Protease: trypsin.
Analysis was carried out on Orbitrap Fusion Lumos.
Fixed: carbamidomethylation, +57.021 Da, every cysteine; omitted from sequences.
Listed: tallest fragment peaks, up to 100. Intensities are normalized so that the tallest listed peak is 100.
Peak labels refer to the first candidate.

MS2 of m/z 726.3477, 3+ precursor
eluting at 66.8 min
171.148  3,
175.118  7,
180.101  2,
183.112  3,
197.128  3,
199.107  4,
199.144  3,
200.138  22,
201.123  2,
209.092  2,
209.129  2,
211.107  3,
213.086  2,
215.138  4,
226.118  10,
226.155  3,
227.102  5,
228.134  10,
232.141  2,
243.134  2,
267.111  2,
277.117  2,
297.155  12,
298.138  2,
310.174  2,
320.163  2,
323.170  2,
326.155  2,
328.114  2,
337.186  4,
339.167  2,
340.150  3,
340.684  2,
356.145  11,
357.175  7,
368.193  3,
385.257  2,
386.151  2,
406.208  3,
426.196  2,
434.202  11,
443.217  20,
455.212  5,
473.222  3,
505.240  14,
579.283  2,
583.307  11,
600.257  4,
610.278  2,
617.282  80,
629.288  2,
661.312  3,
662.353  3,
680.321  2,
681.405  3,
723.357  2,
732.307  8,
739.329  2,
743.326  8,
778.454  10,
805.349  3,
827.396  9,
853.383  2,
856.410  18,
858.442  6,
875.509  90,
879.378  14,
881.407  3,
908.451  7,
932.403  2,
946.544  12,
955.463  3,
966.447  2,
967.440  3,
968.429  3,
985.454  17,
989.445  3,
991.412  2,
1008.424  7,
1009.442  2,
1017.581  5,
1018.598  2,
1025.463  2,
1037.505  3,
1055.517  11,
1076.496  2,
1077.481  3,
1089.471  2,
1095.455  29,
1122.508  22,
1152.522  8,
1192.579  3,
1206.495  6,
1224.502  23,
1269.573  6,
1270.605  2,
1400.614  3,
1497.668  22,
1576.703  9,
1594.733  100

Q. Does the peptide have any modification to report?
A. Nope.

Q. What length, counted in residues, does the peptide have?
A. 18 amino acid residues.

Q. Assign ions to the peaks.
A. y1 +R = 175.118 | y3 +HM = 443.217 | y5 +AD = 629.288 | y6 +N = 743.326 | y7 +I = 856.410 | y8 +E = 985.454 | y9 +H = 1122.508 | y10 +F = 1269.573 | y11 +M = 1400.614 | y12 +P = 1497.668 | y13 +P = 1594.733 | b2 +KP = 226.155 | b5 +EEV = 583.307 | b6²⁺ +P = 340.684 | b8 +PM = 908.451 | b9 +F = 1055.517 | b10 +H = 1192.579 | b11²⁺ +E = 661.312 | y3-NH3 = 426.196 | y8-H2O = 967.440 | y8-NH3 = 968.429 | y13-H2O = 1576.703 | b2-NH3 = 209.129 | b3-H2O = 337.186 | b6-H2O = 662.353 | b9-H2O = 1037.505 | internal PPM = 326.155 | internal EIN-H2O = 339.167 | internal PEE = 356.145 | internal EIN = 357.175 | internal PEEV = 455.212 | internal PPMF = 473.222 | internal PPMFH = 610.278

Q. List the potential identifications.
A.
1) KPEEVPPMFHEINADHMR (near certain, 98%)

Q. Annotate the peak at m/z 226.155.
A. m/z 226.155: b2, the first 2 residues (KP), charge 1+.

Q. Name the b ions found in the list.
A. b2, b5, b6, b8, b9, b10 and b11.

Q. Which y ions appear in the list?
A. y1, y3, y5, y6, y7, y8, y9, y10, y11, y12 and y13.